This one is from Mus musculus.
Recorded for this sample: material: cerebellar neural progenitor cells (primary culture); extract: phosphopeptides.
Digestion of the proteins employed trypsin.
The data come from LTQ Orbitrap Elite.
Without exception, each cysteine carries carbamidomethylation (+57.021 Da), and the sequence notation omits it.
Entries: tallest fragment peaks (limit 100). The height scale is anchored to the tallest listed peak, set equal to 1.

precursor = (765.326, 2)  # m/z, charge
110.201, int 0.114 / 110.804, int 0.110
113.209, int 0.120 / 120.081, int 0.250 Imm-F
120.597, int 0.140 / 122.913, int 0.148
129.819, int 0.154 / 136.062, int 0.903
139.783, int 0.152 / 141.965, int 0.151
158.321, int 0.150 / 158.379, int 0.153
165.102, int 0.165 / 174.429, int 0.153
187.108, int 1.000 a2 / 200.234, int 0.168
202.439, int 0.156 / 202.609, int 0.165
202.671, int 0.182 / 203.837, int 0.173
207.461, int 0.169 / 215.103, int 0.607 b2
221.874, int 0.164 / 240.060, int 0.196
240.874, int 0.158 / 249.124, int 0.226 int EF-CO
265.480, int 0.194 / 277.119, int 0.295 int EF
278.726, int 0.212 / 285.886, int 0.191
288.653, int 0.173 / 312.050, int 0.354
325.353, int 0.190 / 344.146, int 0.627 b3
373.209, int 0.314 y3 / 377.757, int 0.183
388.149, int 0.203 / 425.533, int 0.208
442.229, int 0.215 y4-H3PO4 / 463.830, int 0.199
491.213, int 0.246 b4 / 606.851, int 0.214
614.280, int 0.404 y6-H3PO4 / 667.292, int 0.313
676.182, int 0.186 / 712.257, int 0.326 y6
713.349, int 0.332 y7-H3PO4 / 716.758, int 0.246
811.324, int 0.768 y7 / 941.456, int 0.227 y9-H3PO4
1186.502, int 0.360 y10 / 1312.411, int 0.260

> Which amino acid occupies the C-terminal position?
Lysine (K).

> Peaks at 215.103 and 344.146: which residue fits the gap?
Gap: 129.043 | Match: glutamate (E) | Residue mass: 129.043

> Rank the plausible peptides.
DVEFEVVGDS[Phospho]PEK
Confidence: 0.99
Not ruled out: none